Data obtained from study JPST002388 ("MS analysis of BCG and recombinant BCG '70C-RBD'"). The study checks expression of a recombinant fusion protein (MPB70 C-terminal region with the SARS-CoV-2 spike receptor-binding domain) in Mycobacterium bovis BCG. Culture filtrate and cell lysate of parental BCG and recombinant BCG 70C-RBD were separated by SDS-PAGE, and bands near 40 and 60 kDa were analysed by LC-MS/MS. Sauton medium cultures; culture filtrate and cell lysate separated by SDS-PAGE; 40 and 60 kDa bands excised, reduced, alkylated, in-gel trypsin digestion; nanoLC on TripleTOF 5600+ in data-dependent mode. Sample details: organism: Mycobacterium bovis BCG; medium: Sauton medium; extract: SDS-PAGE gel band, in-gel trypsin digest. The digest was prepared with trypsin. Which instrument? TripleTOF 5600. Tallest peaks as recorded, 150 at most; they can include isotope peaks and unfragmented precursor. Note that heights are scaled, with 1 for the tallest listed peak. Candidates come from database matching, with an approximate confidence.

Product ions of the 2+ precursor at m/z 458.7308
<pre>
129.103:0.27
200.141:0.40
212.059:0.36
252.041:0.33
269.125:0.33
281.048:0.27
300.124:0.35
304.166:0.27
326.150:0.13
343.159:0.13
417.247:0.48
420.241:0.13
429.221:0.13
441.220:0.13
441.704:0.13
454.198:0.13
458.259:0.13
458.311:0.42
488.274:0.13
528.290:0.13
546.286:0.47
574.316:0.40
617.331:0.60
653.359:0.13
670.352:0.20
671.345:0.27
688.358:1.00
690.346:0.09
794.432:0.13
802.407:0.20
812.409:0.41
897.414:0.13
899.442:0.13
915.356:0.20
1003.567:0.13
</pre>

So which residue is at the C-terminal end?
Arginine, written R.

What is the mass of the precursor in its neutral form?
By the relation M = (m/z − 1.00728) × 2, M is 915.447 Da.

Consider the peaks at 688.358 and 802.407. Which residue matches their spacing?
They sit 114.049 apart, and that matches asparagine (N) (residue mass 114.043).

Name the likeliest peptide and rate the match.
NNAAEIER 0.90

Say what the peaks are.
y2 304.166, y3 417.247, y4 546.286, y5 617.331, y6 688.358, y7 802.407, b3 300.124, y6-H2O 670.352, y6-NH3 671.345

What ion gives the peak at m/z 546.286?
Ion: y4. m/z: 546.286. Corresponds to the last 4 residues (EIER), charge 1+.

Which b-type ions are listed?
b3.